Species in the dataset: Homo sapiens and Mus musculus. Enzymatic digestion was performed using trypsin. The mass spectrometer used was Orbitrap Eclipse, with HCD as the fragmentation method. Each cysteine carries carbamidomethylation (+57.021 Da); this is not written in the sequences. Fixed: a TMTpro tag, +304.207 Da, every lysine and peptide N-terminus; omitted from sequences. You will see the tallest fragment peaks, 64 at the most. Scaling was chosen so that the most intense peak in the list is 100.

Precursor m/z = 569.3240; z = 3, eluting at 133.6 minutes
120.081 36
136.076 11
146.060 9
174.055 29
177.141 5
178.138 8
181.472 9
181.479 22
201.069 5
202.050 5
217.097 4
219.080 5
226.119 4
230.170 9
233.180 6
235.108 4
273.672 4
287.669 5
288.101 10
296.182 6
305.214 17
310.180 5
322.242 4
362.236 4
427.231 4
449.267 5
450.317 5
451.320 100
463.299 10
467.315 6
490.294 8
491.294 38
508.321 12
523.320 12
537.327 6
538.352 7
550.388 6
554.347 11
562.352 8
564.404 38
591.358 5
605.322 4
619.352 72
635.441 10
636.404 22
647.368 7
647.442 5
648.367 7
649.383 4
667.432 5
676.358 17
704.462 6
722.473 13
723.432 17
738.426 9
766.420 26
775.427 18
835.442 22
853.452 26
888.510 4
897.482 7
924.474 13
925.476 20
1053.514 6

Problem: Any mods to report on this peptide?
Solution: Negative.

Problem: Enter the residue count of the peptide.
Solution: The peptide has 9 residues.

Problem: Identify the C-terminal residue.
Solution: That is lysine (K).

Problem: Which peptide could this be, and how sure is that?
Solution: {"WQFSMSAIK": "firm, 99%"}

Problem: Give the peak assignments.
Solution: 451.320 y1 | 564.404 y2 | 635.441 y3 | 722.473 y4 | 491.294 b1 | 619.352 b2 | 766.420 b3 | 853.452 b4 | 704.462 y4-H2O | 835.442 b4-H2O | 1053.514 b6-H2O | 463.299 a1 | 591.358 a2 | 738.426 a3 | 201.069 int SM-H2O | 217.097 int FS-H2O | 219.080 int SM | 235.108 int FS | 120.081 imm F | 305.214 tag ion